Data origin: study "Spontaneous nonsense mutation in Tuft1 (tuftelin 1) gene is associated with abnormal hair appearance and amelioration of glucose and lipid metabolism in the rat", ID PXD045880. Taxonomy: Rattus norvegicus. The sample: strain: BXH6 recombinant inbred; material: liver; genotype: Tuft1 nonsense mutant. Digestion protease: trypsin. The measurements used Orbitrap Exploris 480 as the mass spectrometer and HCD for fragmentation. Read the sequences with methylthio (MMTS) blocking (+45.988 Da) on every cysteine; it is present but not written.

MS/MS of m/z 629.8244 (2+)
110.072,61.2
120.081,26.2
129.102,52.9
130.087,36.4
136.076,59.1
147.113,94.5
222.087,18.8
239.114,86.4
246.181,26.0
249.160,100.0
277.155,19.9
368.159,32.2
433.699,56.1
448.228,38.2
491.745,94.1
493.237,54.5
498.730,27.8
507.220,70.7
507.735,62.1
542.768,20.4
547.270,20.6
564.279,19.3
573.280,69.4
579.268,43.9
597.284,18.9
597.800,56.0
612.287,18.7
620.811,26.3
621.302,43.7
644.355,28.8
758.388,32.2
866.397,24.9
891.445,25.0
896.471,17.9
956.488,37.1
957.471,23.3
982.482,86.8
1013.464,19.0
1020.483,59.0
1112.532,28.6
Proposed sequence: LYSHNHNFVK
Est. probability: 99%
Competing matches: none close
Modifications: none
Calculated monoisotopic mass: 1257.6255 Da
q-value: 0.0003
Taxon: Rattus norvegicus
Observed mass: 1257.634 Da
Order not shown by the fragments: H6-N7
Peaks accounted for:
110.072,61.2 "immonium H"
120.081,26.2 "immonium F"
129.102,52.9 "y1-H2O"
130.087,36.4 "y1-NH3"
136.076,59.1 "immonium Y"
147.113,94.5 "y1"
222.087,18.8 "?"
239.114,86.4 "?"
246.181,26.0 "y2"
249.160,100.0 "a2"
277.155,19.9 "b2"
368.159,32.2 "b6-NH3++"
433.699,56.1 "b7++"
448.228,38.2 "y7++"
491.745,94.1 "y8++"
493.237,54.5 "?"
498.730,27.8 "?"
507.220,70.7 "?"
507.735,62.1 "?"
542.768,20.4 "?"
547.270,20.6 "?"
564.279,19.3 "y9-H2O++"
573.280,69.4 "y9++"
579.268,43.9 "?"
597.284,18.9 "b5-H2O"
597.800,56.0 "?"
612.287,18.7 "?"
620.811,26.3 "parent-H2O++"
621.302,43.7 "parent-NH3++"
644.355,28.8 "y5"
758.388,32.2 "y6"
866.397,24.9 "b7"
891.445,25.0 "?"
896.471,17.9 "?"
956.488,37.1 "?"
957.471,23.3 "?"
982.482,86.8 "y8"
1013.464,19.0 "b8"
1020.483,59.0 "?"
1112.532,28.6 "b9"